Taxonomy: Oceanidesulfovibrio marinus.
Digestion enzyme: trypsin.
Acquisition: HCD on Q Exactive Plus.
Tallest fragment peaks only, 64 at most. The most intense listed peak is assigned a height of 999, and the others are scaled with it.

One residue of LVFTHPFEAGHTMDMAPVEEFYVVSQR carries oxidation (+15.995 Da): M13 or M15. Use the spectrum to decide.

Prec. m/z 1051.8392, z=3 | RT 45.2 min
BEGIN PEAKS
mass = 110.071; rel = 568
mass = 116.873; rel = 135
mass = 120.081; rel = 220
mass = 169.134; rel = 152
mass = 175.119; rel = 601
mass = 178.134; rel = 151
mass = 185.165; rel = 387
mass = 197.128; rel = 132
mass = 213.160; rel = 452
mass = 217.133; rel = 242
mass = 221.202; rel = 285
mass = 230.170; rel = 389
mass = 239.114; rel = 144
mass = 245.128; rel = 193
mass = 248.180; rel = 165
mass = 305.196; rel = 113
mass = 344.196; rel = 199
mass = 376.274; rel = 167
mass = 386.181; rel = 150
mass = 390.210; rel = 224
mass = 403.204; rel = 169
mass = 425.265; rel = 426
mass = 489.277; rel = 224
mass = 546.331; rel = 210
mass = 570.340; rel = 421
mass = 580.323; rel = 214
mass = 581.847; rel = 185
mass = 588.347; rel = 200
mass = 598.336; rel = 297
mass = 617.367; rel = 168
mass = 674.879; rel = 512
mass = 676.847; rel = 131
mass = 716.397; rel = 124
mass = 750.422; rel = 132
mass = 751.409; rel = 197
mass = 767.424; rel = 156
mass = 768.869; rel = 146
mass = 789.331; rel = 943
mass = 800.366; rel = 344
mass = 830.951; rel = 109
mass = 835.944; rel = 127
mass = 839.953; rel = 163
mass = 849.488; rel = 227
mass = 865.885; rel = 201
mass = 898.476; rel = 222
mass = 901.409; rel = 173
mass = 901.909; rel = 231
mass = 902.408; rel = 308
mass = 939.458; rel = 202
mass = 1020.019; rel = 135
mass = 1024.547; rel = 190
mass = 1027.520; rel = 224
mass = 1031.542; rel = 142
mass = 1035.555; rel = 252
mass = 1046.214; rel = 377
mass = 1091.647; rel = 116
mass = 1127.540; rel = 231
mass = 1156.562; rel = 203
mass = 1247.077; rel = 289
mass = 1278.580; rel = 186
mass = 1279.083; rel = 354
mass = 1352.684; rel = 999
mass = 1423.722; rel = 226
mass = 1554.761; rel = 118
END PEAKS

The answer is M13, corresponding to LVFTHPFEAGHTM(+15.99)DMAPVEEFYVVSQR. Localization to M13 is in line with b_14(2+) at 800.366 and y_13 at 1554.761; localization to M15 is not.

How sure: 0.90
Fragment annotation:
imm(H)	110.071
imm(F)	120.081
internal PV-28	169.134
y_1	175.119
a_2	185.165
internal PV	197.128
b_2	213.160
internal PF-28	217.133
internal TH	239.114
internal PF	245.128
internal FTH	386.181
y_3	390.210
y_4	489.277
y_5-18	570.340
b_5-18	580.323
y_5	588.347
b_5	598.336
y_11(2+)	676.847
y_6	751.409
b_14(2+)	800.366
b_15(2+)	865.885
y_7	898.476
b_16(2+)	901.409
b_16(2+) iso1	901.909
b_16(2+) iso2	902.408
y_8	1027.520
y_9	1156.562
y_22(2+)	1278.580
y_22(2+) iso1	1279.083
y_11	1352.684
y_12	1423.722
y_13	1554.761